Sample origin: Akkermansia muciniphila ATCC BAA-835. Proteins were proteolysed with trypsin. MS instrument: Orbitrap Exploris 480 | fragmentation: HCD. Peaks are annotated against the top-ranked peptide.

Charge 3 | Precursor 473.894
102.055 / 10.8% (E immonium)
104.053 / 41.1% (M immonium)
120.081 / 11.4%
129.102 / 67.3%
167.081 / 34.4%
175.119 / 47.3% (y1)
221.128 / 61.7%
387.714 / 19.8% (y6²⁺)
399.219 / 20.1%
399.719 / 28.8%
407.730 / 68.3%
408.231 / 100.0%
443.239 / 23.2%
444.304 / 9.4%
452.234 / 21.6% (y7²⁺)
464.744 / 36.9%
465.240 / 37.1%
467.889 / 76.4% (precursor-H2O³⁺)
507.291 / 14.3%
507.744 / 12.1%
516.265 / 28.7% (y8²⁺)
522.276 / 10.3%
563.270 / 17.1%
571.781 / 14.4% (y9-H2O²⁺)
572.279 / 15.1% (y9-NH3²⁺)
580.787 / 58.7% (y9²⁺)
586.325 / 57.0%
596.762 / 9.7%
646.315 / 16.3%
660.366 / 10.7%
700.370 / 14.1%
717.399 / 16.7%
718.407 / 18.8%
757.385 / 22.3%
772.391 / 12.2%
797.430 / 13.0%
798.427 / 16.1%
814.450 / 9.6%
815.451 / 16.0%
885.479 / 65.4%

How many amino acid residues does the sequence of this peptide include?
Peptide length = 11 residues.

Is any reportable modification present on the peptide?
None to report.

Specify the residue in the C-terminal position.
Arginine, i.e. R.

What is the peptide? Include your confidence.
QMEQENRESLR
Conf.: 99%

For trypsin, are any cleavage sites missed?
1 left uncut: after R7.